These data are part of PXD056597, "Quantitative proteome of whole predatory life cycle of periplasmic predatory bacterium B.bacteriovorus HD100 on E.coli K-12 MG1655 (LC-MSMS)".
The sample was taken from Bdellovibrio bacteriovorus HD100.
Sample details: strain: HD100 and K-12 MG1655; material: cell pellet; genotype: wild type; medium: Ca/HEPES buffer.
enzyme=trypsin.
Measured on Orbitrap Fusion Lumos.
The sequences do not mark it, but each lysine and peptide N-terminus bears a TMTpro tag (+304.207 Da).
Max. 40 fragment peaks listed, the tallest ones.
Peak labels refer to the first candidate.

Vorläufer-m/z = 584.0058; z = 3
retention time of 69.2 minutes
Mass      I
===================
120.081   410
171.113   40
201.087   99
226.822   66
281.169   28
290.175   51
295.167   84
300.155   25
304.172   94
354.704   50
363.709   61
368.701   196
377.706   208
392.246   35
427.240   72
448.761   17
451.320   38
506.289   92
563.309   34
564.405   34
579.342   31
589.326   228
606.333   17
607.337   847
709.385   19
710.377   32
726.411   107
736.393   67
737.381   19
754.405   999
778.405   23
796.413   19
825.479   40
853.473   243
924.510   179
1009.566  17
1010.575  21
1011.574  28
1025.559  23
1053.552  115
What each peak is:
120.08  immonium F
451.32  y1
564.41  y2
709.39  b4
778.41  b5-18
796.41  b5
Assignment: AEGFSYQVIK
Conf.: 90%
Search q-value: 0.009 | Taxon: Bdellovibrio bacteriovorus | Measured neutral mass: 1748.996 Da | Stretches of unproven order: A1-F4, Y6-V8